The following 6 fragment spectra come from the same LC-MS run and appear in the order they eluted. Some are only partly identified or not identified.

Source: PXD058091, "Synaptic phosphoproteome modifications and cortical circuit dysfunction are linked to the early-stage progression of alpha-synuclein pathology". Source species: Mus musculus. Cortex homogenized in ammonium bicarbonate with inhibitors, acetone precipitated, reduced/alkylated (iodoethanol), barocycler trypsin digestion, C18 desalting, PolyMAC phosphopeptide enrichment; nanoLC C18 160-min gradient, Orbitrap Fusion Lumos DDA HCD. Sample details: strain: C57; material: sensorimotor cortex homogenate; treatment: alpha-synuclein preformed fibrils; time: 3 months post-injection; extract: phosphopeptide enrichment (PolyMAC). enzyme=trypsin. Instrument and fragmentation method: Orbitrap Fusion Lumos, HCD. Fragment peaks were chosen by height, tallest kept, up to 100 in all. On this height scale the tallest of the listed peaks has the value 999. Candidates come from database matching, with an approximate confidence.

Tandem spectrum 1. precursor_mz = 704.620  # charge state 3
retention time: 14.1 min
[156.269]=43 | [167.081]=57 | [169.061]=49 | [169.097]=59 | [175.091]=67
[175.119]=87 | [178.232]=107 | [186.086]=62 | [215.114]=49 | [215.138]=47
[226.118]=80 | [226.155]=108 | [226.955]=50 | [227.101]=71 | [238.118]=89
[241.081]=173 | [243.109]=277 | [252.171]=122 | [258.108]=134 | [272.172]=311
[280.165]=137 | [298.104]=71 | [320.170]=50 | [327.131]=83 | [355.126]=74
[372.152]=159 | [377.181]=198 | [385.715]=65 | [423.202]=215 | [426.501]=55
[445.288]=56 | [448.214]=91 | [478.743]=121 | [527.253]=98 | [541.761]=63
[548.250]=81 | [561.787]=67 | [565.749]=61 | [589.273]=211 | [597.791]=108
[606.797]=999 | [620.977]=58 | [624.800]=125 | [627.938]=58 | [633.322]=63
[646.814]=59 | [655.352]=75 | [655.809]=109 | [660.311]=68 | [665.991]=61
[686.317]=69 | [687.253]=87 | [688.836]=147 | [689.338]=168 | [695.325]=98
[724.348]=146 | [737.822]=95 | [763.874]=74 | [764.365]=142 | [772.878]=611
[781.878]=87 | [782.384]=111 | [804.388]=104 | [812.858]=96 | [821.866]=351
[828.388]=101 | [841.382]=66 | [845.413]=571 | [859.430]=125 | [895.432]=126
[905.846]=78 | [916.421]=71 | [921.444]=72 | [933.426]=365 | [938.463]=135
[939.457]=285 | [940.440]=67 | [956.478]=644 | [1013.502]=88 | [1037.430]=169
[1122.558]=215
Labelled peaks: 186.09 (GAG internal), 215.11 (a3), 226.12 (PAG internal), 243.11 (b3), 355.13 (b4-NH3), 372.15 (b4), 478.74 (y8²⁺), 561.79 (y10-H3PO4²⁺), 737.82 (y14-H3PO4²⁺), 821.87 (y16-H3PO4²⁺), 859.43 (y7), 938.46 (y8-H2O), 939.46 (y8-NH3), 956.48 (y8), 1122.56 (y10-H3PO4)
Hits: {"GGQEPAGAGS[+79.9663]PS[+79.9663]PPEDRNTK": 0.90}
Explained intensity: 24%
Cleavages seen: 4 of 19
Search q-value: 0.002
Taxon: Mus musculus

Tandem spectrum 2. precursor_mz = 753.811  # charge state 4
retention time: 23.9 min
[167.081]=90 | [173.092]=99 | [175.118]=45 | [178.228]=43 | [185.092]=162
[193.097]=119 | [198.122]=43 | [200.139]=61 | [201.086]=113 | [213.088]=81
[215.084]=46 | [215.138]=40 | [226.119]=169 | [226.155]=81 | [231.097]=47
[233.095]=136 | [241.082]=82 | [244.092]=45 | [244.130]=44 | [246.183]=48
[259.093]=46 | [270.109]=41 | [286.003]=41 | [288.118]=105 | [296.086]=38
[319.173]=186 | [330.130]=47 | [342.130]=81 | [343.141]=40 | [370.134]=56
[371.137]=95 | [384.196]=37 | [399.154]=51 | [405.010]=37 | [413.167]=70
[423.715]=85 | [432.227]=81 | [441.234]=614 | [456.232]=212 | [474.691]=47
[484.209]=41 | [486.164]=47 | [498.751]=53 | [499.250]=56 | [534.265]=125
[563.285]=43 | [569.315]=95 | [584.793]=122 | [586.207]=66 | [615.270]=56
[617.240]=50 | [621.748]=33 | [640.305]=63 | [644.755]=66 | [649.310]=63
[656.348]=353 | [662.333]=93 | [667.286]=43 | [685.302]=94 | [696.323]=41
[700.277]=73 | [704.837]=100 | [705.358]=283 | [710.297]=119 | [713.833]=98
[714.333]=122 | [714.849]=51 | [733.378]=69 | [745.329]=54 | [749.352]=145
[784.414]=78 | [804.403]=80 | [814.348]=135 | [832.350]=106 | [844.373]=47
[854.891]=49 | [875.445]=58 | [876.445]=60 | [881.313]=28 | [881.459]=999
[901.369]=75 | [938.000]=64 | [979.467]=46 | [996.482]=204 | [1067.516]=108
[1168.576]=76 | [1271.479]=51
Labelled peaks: 173.09 (TA internal), 175.12 (y1), 185.09 (DP-CO internal), 198.12 (PQ-CO internal), 200.14 (KA internal), 201.09 (AE internal), 213.09 (DP internal), 226.12 (PQ internal), 231.10 (ET internal), 233.10 (a2), 241.08 (EE-H2O internal), 244.09 (QD internal), 244.13 (DK internal), 259.09 (EE internal), 270.11 (AES-H2O internal), 288.12 (AES internal), 319.17 (y3), 330.13 (AEE internal), 371.14 (b3-H2O), 384.20 (y7-NH3²⁺), 432.23 (y8-H2O²⁺), 441.23 (y8²⁺), 456.23 (y4), 486.16 (b4-H2O), 498.75 (y9²⁺), 499.25 (y9²⁺+i), 534.27 (y10²⁺), 569.32 (y5), 584.79 (y11²⁺), 640.31 (y12-H2O²⁺), 649.31 (y12²⁺), 656.35 (y6), 685.30 (b6-H2O), 713.83 (y13²⁺), 714.33 (y13²⁺+i), 749.35 (y14²⁺), 784.41 (y7), 814.35 (b7-H2O), 832.35 (b7), 881.46 (y8), 901.37 (b8-H2O), 979.47 (y9-NH3), 996.48 (y9), 1067.52 (y10), 1168.58 (y11)
Hits: {"EMQDKAESES[+79.9663]DGQAEETADPQSLHSGR": 0.60, "EMQDKAES[+79.9663]ESDGQAEETADPQSLHSGR": 0.40}
Taxon: Mus musculus

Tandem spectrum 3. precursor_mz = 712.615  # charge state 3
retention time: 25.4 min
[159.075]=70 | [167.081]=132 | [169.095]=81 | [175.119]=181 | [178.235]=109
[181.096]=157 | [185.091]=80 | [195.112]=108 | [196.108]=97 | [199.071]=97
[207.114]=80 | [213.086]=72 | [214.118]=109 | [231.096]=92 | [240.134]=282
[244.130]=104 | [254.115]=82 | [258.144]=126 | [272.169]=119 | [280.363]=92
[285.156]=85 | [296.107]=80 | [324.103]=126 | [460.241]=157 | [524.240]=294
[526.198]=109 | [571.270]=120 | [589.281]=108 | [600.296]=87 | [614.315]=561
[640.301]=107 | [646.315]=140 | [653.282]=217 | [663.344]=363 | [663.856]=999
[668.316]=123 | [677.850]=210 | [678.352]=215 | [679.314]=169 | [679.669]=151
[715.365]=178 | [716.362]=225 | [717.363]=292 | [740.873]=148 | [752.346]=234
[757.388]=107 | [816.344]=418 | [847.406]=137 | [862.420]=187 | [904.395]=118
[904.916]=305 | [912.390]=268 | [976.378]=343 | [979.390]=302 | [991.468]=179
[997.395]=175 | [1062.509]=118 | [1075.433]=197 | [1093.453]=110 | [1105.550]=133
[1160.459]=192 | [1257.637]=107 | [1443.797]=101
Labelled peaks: 185.09 (b2-H2O), 258.14 (y2-H2O), 460.24 (y4-CH4SO), 524.24 (y4), 526.20 (b4), 589.28 (y5-CH4SO), 640.30 (b6-H3PO4), 653.28 (y5), 752.35 (y6-CH4SO), 816.34 (y6), 976.38 (y7), 979.39 (b9-H2O), 997.40 (b9), 1075.43 (y8-CH4SO), 1160.46 (b10)
Hits: {"TTRS[+79.9663]PDTSAYC[+57.0215]YETM[+15.9949]EK": 0.45, "TT[+79.9663]RSPDTSAYC[+57.0215]YETM[+15.9949]EK": 0.25, "T[+79.9663]TRSPDTSAYC[+57.0215]YETM[+15.9949]EK": 0.20}
Taxon: Mus musculus

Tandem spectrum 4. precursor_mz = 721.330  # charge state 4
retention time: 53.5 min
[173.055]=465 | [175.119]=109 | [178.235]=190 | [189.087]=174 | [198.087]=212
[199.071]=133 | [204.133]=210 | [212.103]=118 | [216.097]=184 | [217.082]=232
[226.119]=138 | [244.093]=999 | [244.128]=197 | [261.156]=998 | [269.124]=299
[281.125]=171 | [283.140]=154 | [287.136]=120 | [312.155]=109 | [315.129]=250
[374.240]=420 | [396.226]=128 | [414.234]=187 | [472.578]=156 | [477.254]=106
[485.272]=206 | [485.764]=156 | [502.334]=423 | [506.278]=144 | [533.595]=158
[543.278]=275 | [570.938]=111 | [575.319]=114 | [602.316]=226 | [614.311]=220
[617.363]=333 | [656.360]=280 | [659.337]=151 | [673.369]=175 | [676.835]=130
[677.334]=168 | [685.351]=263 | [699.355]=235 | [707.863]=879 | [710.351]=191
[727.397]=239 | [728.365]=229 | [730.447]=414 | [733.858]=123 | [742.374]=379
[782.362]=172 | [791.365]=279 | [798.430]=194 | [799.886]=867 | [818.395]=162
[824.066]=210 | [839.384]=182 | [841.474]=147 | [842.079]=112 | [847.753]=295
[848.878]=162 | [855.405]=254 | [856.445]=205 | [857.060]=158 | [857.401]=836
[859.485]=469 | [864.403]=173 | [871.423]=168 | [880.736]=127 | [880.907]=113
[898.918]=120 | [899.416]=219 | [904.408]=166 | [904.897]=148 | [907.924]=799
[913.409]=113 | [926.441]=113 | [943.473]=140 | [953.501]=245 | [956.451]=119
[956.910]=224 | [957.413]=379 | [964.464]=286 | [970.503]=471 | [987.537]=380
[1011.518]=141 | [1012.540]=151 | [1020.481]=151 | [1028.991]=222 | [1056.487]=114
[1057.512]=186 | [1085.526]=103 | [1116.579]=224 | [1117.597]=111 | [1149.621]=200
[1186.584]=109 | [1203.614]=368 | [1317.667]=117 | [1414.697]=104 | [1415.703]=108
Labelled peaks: 173.06 (b2), 189.09 (SE-CO internal), 199.07 (SE-H2O internal), 204.13 (y2), 212.10 (PN internal), 216.10 (a3), 217.08 (SE internal), 244.09 (b3), 244.13 (y3-NH3), 261.16 (y3), 287.14 (a4), 315.13 (b4), 374.24 (y4), 414.23 (GDKL internal), 485.27 (y9-H2O²⁺), 485.76 (y9-NH3²⁺), 502.33 (y5), 602.32 (y11²⁺), 617.36 (y6), 659.34 (y12²⁺), 699.36 (y13-NH3²⁺), 707.86 (y13²⁺), 710.35 (b8-H2O), 728.37 (b8), 730.45 (y7), 742.37 (y14-H3PO4²⁺), 782.36 (y14-H2O²⁺), 791.37 (y14²⁺), 799.89 (y15-H3PO4²⁺), 839.38 (b9-H2O), 841.47 (y8-H2O), 848.88 (y15²⁺), 857.40 (b9), 859.49 (y8), 864.40 (y16-H3PO4²⁺), 904.41 (y16-H2O²⁺), 904.90 (y16-NH3²⁺), 907.92 (y17-H3PO4²⁺), 913.41 (y16²⁺), 956.91 (y17²⁺), 957.41 (y17²⁺+i), 964.46 (y18-H3PO4²⁺), 987.54 (y9), 1028.99 (y19-H3PO4²⁺), 1057.51 (b11), 1085.53 (y20-H3PO4²⁺), 1116.58 (y10), 1186.58 (y11-NH3), 1203.61 (y11), 1317.67 (y12), 1414.70 (y13), 1415.70 (y13+i)
Hits: {"GDAAGDKLELSEDS[+79.9663]PNSEQELDKIGGK": 0.99}
Explained intensity: 65%
Cleavages seen: 21 of 26
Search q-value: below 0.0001

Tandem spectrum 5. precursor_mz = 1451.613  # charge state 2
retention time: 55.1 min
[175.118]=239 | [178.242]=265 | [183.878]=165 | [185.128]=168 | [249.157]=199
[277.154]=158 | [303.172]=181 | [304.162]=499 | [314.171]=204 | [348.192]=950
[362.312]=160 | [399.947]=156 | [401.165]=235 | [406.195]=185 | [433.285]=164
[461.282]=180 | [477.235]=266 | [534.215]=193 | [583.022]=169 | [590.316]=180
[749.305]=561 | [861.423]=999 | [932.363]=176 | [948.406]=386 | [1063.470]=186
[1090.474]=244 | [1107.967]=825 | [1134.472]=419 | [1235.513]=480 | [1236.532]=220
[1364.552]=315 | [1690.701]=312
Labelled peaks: 175.12 (y1), 185.13 (b2), 277.15 (LY internal), 304.16 (y2), 348.19 (b3), 406.20 (YLE internal), 461.28 (b4), 534.22 (y4), 590.32 (b5), 749.31 (y6), 948.41 (y8), 1107.97 (y21-H3PO4²⁺), 1134.47 (y10), 1235.51 (y11), 1364.55 (y12), 1690.70 (y15)
Hits: {"ALYLEPSDGVS[+79.9663]PTQETGEAQSQDDER": 0.80, "ALYLEPS[+79.9663]DGVSPTQETGEAQSQDDER": 0.15}
Taxon: Mus musculus

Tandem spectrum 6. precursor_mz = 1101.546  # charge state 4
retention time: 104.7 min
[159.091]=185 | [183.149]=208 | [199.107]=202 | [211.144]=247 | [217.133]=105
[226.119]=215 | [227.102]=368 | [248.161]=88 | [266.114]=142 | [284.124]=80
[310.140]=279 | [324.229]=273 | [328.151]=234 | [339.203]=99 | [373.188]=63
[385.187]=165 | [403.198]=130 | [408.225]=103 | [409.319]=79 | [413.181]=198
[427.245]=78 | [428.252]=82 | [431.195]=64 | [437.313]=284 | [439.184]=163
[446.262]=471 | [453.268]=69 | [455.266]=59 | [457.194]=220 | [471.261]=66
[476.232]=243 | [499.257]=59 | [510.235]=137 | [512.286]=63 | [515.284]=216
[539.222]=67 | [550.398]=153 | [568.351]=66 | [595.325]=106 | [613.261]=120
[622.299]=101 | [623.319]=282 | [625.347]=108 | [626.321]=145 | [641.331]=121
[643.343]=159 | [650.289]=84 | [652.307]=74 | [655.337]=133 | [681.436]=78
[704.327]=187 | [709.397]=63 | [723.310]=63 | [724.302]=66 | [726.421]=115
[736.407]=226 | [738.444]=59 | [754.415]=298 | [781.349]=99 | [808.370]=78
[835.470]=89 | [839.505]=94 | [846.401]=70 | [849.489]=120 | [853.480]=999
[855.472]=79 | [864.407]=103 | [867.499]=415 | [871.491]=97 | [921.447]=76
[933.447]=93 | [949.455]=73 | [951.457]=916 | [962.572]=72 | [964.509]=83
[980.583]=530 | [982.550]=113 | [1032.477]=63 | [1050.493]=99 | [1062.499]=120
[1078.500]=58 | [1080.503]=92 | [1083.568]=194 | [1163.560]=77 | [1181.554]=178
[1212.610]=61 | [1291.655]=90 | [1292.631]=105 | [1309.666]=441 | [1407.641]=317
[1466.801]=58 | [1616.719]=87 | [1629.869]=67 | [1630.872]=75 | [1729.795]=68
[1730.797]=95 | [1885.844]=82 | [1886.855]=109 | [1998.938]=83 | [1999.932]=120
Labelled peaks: 159.09 (W immonium), 183.15 (PL-CO internal), 199.11 (PT internal), 211.14 (PL internal), 226.12 (PQ internal), 227.10 (PE internal), 248.16 (y2), 266.11 (b3-H2O), 284.12 (b3), 310.14 (PET-H2O internal), 324.23 (PLI internal), 328.15 (PET internal), 339.20 (LPQ internal), 373.19 (PQF internal), 403.20 (a4), 413.18 (b4-H2O), 427.25 (y8-H3PO4²⁺), 428.25 (y4-H2O), 431.20 (b4), 437.31 (PLIL internal), 446.26 (y4), 455.27 (PFPL internal), 457.19 (PETE internal), 476.23 (y8²⁺), 510.24 (b5-H2O), 515.28 (y5-H3PO4), 550.40 (PLILL internal), 568.35 (PFPLI internal), 613.26 (y5), 623.32 (b6-H2O), 641.33 (b6), 643.34 (y6-H3PO4), 655.34 (y12-H3PO4²⁺), 681.44 (PFPLIL internal), 704.33 (y12²⁺), 723.31 (y6-H2O), 726.42 (a7), 736.41 (b7-H2O), 754.42 (b7), 839.51 (a8), 849.49 (b8-H2O), 853.48 (y8-H3PO4), 867.50 (b8), 933.45 (y8-H2O), 951.46 (y8), 962.57 (b9-H2O), 980.58 (b9), 1080.50 (y9), 1083.57 (y10-H3PO4), 1181.55 (y10), 1212.61 (y11-H3PO4), 1309.67 (y12-H3PO4), 1407.64 (y12), 1466.80 (b14), 1629.87 (b15), 1630.87 (b15+i)
Hits: {"EGPFPLILLPQFGGYWIEGTNHEISSLPETEPLQS[+79.9663]PTTK": 0.90}
Explained intensity: 75%
Cleavages seen: 15 of 38
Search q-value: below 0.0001
Taxon: Mus musculus